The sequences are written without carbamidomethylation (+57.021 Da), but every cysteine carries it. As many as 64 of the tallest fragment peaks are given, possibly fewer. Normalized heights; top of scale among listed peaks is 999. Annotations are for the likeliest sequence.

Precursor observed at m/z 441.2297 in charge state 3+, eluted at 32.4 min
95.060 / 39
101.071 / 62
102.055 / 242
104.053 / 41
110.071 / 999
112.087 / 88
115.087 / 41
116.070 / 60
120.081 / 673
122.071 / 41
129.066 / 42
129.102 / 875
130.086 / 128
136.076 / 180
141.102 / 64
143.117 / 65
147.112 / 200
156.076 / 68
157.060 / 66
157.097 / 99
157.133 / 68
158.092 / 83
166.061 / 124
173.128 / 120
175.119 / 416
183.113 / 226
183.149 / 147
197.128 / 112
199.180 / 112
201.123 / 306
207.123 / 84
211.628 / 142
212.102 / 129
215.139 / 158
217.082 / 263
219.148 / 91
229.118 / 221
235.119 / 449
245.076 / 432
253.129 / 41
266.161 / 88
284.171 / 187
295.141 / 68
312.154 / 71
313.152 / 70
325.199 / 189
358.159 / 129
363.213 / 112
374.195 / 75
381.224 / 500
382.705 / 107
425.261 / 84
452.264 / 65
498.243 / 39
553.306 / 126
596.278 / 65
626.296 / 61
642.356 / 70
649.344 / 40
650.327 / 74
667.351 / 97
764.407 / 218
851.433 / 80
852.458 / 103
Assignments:
mz,ion
147.112,y1 +K
284.171,y2 +H
381.224,y3 +P
452.264,y4 +A
553.306,y5 +T
667.351,y6 +N
764.407,y7 +P
382.705,y7 2+
851.433,y8 +S
229.118,b2 +LD
358.159,b3 +E
129.102,y1-H2O
130.086,y1-NH3
266.161,y2-H2O
363.213,y3-H2O
649.344,y6-H2O
650.327,y6-NH3
374.195,y7-NH3 2+
596.278,y11-NH3 2+
201.123,a2
295.141,int PNT-H2O
313.152,int PNT
102.055,imm. E
110.071,imm. H
Assignment: LDELSPNTAPHK (confidence 99%)
Calculated mass: 1320.6674 Da | Precursor error: -0.1 ppm | Explained intensity: 48% | Cleavages seen: 10 of 11 | Organism: Homo sapiens | Residues whose order the peaks leave open: L1-D2

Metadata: Sample source (organism): Homo sapiens. Conditions of this sample: material: colon mucosa biopsy (sigmoid); clinical group: ulcerative colitis (non-inflamed tissue); method: nanoLC C18, Q Exactive Plus, positive DDA, label-free. The peptide ions were fragmented by HCD.